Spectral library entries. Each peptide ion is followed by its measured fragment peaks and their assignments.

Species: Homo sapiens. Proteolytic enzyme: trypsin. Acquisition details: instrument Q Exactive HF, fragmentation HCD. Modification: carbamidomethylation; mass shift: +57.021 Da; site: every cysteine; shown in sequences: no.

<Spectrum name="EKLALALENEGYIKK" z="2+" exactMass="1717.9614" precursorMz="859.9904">
<peak_mz>120.081 129.102 130.087 136.076 143.119 147.113 175.119 185.128 186.124 222.123 227.176 228.135 231.061 240.134 244.165 245.077 258.145 270.181 275.207 298.213 311.172 313.221 329.182 335.208 341.218 353.219 369.250 371.228 388.290 407.229 424.257 426.309 442.264 444.255 454.304 509.345 527.358 537.341 555.352 608.380 626.386 655.383 680.317 731.425 737.418 741.348 758.638 777.354 851.469 852.460 886.429 962.488 973.464 980.506 1020.559 1093.583 1164.625 1232.592 1277.711 1331.702 1332.693 1348.747 1461.827 1462.829</peak_mz>
<y>12 100 6 13 6 16 16 15 14 14 6 6 6 72 14 10 42 11 28 7 12 7 13 19 18 32 6 64 6 6 21 7 34 22 13 12 10 7 11 34 12 6 6 11 13 10 7 14 38 20 12 11 12 38 6 54 89 6 59 11 15 47 24 28</y>
<annotation>"" "y1-H2O" "y1-NH3" "imm(Y)" "" "y1" "" "internal LA" "" "" "" "" "" "b2-H2O" "" "" "b2" "" "y2" "internal LAL" "" "internal KLA" "" "" "" "b3-H2O" "internal LALA" "b3" "y3" "" "b4-H2O" "internal KLAL" "b4" "" "" "" "a5" "b5-H2O" "b5" "y5" "b6" "" "" "y13²⁺" "y6" "" "" "" "y7" "" "" "y8-H2O" "" "y8" "" "y9" "y10" "" "y11" "b12" "" "y12" "y13" "y13 13C"</annotation>
</Spectrum>
Confidence in the match: very strong

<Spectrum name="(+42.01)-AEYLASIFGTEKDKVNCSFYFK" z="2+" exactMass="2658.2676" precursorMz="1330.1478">
<peak_mz>214.154 236.138 242.151 243.098 294.183 378.166 405.213 406.160 457.246 519.245 590.281 659.305 677.314 772.386 790.401 935.935 965.420 1035.504 1072.025 1128.559 1168.606 1169.639 1192.590 1209.600 1307.598 1308.628 1309.603 1312.629 1321.637 1390.662 1436.689 1595.783 1722.827 1723.805 1799.917 1800.943 1869.891 1871.877 2070.995 2142.036</peak_mz>
<y>16 4 8 24 6 26 7 99 9 100 39 33 8 21 5 6 6 18 7 7 7 9 8 16 18 8 9 7 20 7 14 7 16 22 9 8 33 15 14 17</y>
<annotation>"" "" "" "b2" "y2" "a3" "internal SIFG" "b3" "y3" "b4" "b5" "b6-H2O" "b6" "b7-H2O" "b7" "" "y7" "y17²⁺" "" "" "" "" "y9" "" "y10" "" "" "" "parent-NH3²⁺" "" "" "b14" "y14" "" "" "" "y15" "" "" ""</annotation>
</Spectrum>
Confidence in the match: very strong

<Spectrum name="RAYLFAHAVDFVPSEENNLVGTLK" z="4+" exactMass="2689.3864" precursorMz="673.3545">
<peak_mz>185.092 207.113 219.116 235.107 260.197 296.124 314.135 373.186 400.257 416.234 418.266 429.733 430.233 443.177 465.751 515.285 517.336 549.819 572.798 574.283 574.377 593.340 627.383 628.223 630.417 632.335 642.331 646.333 650.841 651.352 654.239 671.260 681.867 694.405 695.868 703.367 721.406 722.399 728.891 744.463 756.261 774.397 784.344 854.509 858.496 859.464 930.494 935.491 942.350 987.546 988.492 1016.573 1064.550 1089.421 1098.630 1116.579 1117.596 1135.552 1144.604 1203.628 1300.673 1362.738 1390.723 1391.734</peak_mz>
<y>5 4 9 4 8 6 4 4 4 4 15 4 26 6 32 14 14 4 100 4 9 5 7 4 6 22 4 34 5 10 6 4 6 4 13 3 4 25 13 5 5 4 4 4 11 9 3 8 8 8 11 3 4 7 16 4 3 7 6 7 5 3 6 6</y>
<annotation>"internal PS" "internal AY-CO" "" "internal AY" "y2" "internal PSE-H2O" "internal PSE" "" "y4-H2O" "" "y4" "" "b7²⁺" "internal PSEE" "b8²⁺" "b9²⁺" "y5" "" "b10²⁺" "" "" "" "" "" "y6" "" "y12-NH3²⁺" "b11²⁺" "y12²⁺" "" "" "internal PSEENN" "" "a6" "b12²⁺" "" "" "b6" "" "y7" "" "" "" "" "y8" "b7" "b8" "" "" "y9" "" "" "" "" "" "" "" "" "" "y11" "y12" "a12" "b12" "b12 13C"</annotation>
</Spectrum>
Confidence in the match: very strong

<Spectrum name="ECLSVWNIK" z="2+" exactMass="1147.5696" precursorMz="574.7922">
<peak_mz>84.045 84.081 86.097 87.056 91.903 101.072 102.055 110.072 120.081 129.066 129.102 130.065 130.087 133.043 136.076 143.118 147.076 147.113 149.024 159.091 159.112 173.092 173.128 175.119 181.061 183.113 187.108 197.128 199.071 199.180 200.139 201.123 215.139 233.165 244.075 246.127 260.196 261.157 262.085 265.118 272.070 284.103 286.153 290.079 290.186 294.144 301.129 357.213 374.240 400.198 414.214 454.177 472.184 487.230 543.291 560.319 600.311 642.348 659.393 660.387 691.384 746.419 858.493 859.501</peak_mz>
<y>20 19 100 6 2 7 11 19 32 42 24 4 10 4 20 22 11 17 4 18 7 3 6 9 4 3 3 5 5 4 7 6 5 7 18 5 9 3 4 4 37 5 4 14 4 4 20 9 16 4 4 9 4 7 4 23 5 4 10 4 4 28 4 15</y>
<annotation>"imm(E-H2O)" "imm(K-NH3)" "imm(L/I)" "imm(N)" "" "" "a1" "" "" "" "y1-H2O" "" "y1-NH3" "imm(C(cam))" "" "" "" "y1" "" "imm(W)" "internal SV-CO" "" "internal LS-CO" "" "" "internal LS-H2O" "internal SV" "" "" "" "" "internal LS" "" "" "" "" "y2" "" "a2" "" "b2-H2O" "" "internal VW" "b2" "" "" "internal WN" "y3-NH3" "y3" "internal VWN" "internal WNI" "" "b4-H2O" "internal SVWN" "y4-NH3" "y4" "" "" "y5" "" "" "y6" "" "y7"</annotation>
</Spectrum>
Confidence in the match: very strong

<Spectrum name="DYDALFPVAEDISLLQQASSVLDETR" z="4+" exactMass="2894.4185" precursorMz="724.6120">
<peak_mz>201.123 240.098 242.150 251.103 257.125 268.164 276.166 279.098 296.196 298.140 300.155 307.184 394.125 405.210 415.182 441.152 465.164 512.234 520.236 540.264 550.245 578.243 625.316 633.320 694.347 732.378 819.427 820.409 906.453 977.487 1088.511 1105.543 1216.595 1217.583 1233.600 1235.604 1346.673</peak_mz>
<y>11 9 8 82 9 6 31 28 5 5 22 9 51 25 7 41 38 46 58 8 8 38 9 77 18 21 41 19 100 74 19 38 10 8 22 8 19</y>
<annotation>"internal IS" "" "internal LQ" "a2" "internal QQ" "internal PVA" "y2" "b2" "" "" "internal DAL" "" "b3" "y3" "internal VAED" "" "b4" "internal PVAED" "y4" "" "" "b5" "internal PVAEDI" "y5" "" "y6" "y7" "" "y8" "y9" "y10-NH3" "y10" "y11-NH3" "" "y11" "" "y12"</annotation>
</Spectrum>
Confidence in the match: very strong

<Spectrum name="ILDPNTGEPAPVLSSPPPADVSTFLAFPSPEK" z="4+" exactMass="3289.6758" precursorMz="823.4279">
<peak_mz>227.103 243.134 249.160 284.123 297.155 310.212 314.171 342.203 373.208 379.234 381.176 427.256 460.239 462.785 470.227 478.230 499.214 504.753 539.283 553.280 557.292 590.331 601.339 646.319 654.340 668.302 704.360 706.375 714.420 727.329 729.351 747.375 765.379 775.399 777.393 834.402 840.406 851.939 853.453 888.487 891.450 892.515 894.432 900.466 912.450 924.563 978.457 990.488 999.502 1007.541 1008.497 1025.521 1035.556 1036.540 1051.544 1096.562 1108.589 1136.595 1187.618 1204.627 1221.670 1223.641 1605.815 1703.891</peak_mz>
<y>13 7 7 8 8 8 37 14 66 15 21 14 14 8 8 35 17 15 14 28 93 15 25 7 17 7 78 15 17 7 9 13 17 77 8 8 58 53 15 43 12 8 8 61 7 41 7 15 8 23 100 14 28 25 15 15 58 15 15 43 45 8 17 9</y>
<annotation>"internal EP" "" "" "internal GEP" "" "internal PVL" "" "b3" "y3" "" "internal PPAD" "" "y4" "" "internal PADVS" "internal PPPAD" "internal PNTGE" "" "y5-H2O" "" "y5" "" "" "" "b6" "" "y6" "" "" "" "" "" "" "y7" "" "" "b8" "y16²⁺" "" "y8" "y17-H2O²⁺" "" "" "y17²⁺" "" "" "" "b10-H2O" "" "" "b10" "" "y9" "" "" "" "" "y10" "" "b12" "" "y11" "y15" ""</annotation>
</Spectrum>
Confidence in the match: very strong